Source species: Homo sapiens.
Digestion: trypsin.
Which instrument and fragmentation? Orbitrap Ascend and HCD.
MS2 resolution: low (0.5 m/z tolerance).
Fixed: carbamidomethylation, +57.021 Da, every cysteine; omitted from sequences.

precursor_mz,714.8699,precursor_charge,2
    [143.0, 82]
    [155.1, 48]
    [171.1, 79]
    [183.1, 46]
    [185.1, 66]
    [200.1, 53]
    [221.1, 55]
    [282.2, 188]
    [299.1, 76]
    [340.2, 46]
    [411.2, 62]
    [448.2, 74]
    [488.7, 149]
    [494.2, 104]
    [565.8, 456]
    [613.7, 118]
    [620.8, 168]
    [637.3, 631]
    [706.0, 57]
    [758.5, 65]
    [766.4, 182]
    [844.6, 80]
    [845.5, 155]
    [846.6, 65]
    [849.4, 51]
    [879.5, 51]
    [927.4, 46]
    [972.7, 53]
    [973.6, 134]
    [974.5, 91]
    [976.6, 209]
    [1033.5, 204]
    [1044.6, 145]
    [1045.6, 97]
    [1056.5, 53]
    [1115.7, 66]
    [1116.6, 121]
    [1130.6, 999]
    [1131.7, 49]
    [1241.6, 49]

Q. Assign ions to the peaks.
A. 185.1: y1+; 411.2: y3+; 637.3: y5+; 766.4: y6+; 879.5: y7+; 976.6: y8+; 488.7: y8++; 1033.5: y9+; 1130.6: y10+; 565.8: y10++; 171.1: b2+; 299.1: b3+; 1241.6: y11-NH3+; 620.8: y11-H2O++; 143.0: a2+; 282.2: y2+ or b3-NH3+; 706.0: parent-H2O++; 1131.7: y10+ 13C

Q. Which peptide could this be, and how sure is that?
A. VAQPGPLEPEEPR[+10.0083]
Probability correct: 0.99

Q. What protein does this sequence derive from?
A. DDRGK domain-containing protein 1 (DDRGK1, Q96HY6), residues 47 to 59.

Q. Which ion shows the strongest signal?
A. Ion y10+ is the peak at m/z 1130.6: the last 10 residues (PGPLEPEEPR), charge 1+.

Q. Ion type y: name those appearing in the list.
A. y1, y3, y5, y6, y7, y8, y9 and y10.